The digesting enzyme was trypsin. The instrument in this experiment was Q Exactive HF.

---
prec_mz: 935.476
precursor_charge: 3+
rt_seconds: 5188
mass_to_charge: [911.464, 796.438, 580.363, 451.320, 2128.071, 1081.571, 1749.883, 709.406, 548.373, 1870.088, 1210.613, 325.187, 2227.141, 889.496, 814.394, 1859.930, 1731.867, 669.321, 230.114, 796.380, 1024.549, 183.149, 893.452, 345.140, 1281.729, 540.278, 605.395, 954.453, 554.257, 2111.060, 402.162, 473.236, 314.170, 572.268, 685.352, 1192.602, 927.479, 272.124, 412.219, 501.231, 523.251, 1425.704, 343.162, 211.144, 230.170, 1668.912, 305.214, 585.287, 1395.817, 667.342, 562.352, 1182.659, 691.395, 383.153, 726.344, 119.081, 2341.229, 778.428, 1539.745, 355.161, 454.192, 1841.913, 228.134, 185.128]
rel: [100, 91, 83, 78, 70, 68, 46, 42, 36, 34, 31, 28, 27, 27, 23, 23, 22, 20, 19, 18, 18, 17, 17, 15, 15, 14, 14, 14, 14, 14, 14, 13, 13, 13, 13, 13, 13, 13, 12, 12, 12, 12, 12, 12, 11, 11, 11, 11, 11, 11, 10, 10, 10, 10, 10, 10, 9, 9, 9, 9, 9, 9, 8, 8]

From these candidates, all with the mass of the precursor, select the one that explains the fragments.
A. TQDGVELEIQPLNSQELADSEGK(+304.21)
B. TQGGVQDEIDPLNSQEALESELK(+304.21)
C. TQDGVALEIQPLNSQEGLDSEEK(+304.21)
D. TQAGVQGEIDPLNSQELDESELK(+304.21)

The peptide is TQDGVALEIQPLNSQEGLDSEEK(+304.21) (C).

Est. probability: 0.99
Fragment annotation: 183.15 (int. PL-CO), 185.13 (int. AL), 211.14 (int. PL), 228.13 (int. LN), 230.11 (b2), 272.12 (int. DGV), 305.21 (tag ion), 314.17 (int. ALE), 325.19 (int. PLN), 343.16 (int. DGVA), 345.14 (b3), 402.16 (b4), 412.22 (int. PLNS), 451.32 (y1), 473.24 (a5), 501.23 (b5), 540.28 (int. PLNSQ), 554.26 (b6-H2O), 562.35 (y2-H2O), 572.27 (b6), 580.36 (y2), 667.34 (b7-H2O), 669.32 (int. PLNSQE), 685.35 (b7), 691.40 (y3-H2O), 709.41 (y3), 778.43 (y4-H2O), 796.38 (b8-H2O), 796.44 (y4), 814.39 (b8), 893.45 (y5-H2O), 911.46 (y5), 927.48 (b9), 1024.55 (y6), 1081.57 (y7), 1192.60 (y8-H2O), 1210.61 (y8), 1425.70 (y10), 1539.75 (y11), 1731.87 (y13-H2O), 1749.88 (y13), 1859.93 (y14-H2O)